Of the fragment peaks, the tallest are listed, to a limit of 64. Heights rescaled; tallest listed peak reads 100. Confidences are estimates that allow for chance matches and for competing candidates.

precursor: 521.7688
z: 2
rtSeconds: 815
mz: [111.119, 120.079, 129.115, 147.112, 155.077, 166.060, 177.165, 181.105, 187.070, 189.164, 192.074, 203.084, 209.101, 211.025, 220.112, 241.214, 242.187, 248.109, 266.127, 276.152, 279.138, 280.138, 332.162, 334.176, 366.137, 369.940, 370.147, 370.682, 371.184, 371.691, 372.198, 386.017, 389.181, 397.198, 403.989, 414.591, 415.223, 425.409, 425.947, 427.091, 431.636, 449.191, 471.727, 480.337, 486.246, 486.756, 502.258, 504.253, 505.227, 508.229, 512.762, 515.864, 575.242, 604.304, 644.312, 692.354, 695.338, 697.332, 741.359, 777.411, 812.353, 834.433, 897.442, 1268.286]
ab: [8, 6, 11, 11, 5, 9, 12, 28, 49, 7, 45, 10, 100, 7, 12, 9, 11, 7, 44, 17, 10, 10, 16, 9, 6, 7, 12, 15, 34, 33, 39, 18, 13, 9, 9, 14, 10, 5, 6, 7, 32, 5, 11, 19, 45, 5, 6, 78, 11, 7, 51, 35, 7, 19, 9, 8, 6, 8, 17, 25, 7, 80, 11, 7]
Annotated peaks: y1 +K (147.112); y2 +E (276.152); y7 (777.411); y8 +G (834.433); y9^2 +H (486.246); b2 +AH (209.101); b3 +G (266.127); y6-17^2 (332.162); b3-18 (248.109); b5-18 (508.229); b7-18 (692.354); a2 (181.105); precursor-18^2 (512.762); internal-PYIAG (502.258)
Likeliest peptide: AHGPYIAGEK
Posterior probability: 95%
Mods: none; Error: -1.2 ppm; Bonds covered: 5 of 9; Precursor neutral mass: 1041.523 Da

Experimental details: Sample organism: Morus alba. Sample details: material: suspension culture cells; extract: total protein, phenol extraction, tryptic digest. Digest: trypsin. Setup: 6550 iFunnel Q-TOF LC/MS, CID.